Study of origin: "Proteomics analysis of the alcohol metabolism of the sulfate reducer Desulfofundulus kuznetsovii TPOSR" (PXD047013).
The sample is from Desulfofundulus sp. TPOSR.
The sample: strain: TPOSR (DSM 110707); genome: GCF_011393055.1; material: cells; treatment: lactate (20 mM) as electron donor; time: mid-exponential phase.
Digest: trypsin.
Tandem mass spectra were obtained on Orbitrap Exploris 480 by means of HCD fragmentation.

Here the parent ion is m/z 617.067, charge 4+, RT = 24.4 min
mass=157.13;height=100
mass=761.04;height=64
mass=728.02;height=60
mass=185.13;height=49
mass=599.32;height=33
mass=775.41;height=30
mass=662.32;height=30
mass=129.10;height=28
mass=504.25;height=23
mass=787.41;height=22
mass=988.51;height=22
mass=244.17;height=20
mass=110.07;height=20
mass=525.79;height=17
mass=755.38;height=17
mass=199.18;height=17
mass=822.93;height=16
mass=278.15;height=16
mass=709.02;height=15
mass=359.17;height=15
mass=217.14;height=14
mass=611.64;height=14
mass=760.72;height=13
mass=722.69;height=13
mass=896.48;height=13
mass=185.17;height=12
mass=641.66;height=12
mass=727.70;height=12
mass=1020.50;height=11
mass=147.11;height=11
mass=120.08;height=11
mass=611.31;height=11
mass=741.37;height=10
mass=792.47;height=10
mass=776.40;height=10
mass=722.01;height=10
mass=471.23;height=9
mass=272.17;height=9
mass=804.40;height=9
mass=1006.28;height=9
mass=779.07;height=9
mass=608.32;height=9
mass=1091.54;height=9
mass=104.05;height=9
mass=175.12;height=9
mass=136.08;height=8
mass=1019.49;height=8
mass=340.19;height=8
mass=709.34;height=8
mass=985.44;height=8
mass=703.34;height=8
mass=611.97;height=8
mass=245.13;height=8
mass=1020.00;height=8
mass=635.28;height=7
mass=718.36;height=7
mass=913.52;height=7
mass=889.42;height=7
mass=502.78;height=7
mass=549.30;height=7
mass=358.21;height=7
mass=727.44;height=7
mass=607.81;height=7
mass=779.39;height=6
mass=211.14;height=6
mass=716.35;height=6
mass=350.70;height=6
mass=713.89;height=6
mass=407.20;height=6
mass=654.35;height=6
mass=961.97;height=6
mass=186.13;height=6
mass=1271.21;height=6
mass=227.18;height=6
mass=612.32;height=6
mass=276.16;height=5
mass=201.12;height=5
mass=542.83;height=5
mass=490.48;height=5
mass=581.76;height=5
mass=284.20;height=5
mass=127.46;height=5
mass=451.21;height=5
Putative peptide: AIVGSN[Deamidated]MFAHESGIHADGALKNPK
Reliability: low, 60%
Alternative assignments: AIVGSNMFAHESGIHADGALKNPK as its M+1 isotope (very low, 35%)
Peak assignments for the leading candidate: 147.11 [y1], 244.17 [y2], 358.21 [y3], 727.44 [y7], 913.52 [y9], 525.79 [y10(2+)], 654.35 [y13(2+)], 787.41 [y15(2+)], 822.93 [y16(2+)], 896.48 [y17(2+)], 961.97 [y18(2+)], 641.66 [y18(3+)], 1019.49 [y19(2+)], 709.02 [y20(3+)], 1091.54 [y21(2+)], 728.02 [y21(3+)], 761.04 [y22(3+)], 185.13 [b2], 284.20 [b3], 703.34 [b21(3+)], 741.37 [b22(3+)], 129.10 [y1-H2O], 889.42 [b18-H2O(2+)], 157.13 [a2], 104.05 [imm. M], 110.07 [imm. H], 120.08 [imm. F]